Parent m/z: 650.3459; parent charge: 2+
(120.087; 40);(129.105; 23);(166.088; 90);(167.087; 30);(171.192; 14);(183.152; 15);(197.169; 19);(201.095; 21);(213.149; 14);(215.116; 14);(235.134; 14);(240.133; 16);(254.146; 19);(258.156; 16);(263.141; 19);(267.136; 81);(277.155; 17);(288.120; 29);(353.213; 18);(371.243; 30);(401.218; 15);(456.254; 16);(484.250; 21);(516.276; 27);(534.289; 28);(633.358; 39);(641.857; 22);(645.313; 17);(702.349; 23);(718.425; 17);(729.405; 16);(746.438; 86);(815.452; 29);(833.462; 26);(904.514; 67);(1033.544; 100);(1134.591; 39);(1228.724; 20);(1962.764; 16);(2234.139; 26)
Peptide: KEIYVISAETF [near certain, 99%]
Theoretical neutral mass: 1298.6758 Da | Error: +1.1 ppm | Matched intensity: 60% | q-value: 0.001 | Protein: ATP synthase peripheral stalk subunit b, mitochondrial (ATP5PB, P24539) | Protein positions: 90-100 | Species: Homo sapiens
Fragment annotation:
* 1033.54 = b9
* 166.09 = y1
* 746.44 = b6
* 267.14 = y2
* 904.51 = b8
* 1134.59 = b10
* 633.36 = b5
* 815.45 = b7-H2O
* 288.12 = int SAE
* 534.29 = b4
* 516.28 = b4-H2O
* 833.46 = b7
* 353.21 = b3-H2O
* 277.16 = int IY
* 240.13 = b2-H2O
* 729.41 = b6-NH3

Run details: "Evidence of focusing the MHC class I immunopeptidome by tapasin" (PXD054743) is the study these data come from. The sample under study is from Homo sapiens. Recorded for this sample: strain: LCL 721.220; material: B-lymphoblast cell line; genotype: HLA-B*44:05 with tapasin; extract: MHC class I immunoaffinity purified peptides, acid eluted; fraction: 2. Which protease was used? None; the peptides were measured undigested. Instrument for these spectra: TripleTOF 5600.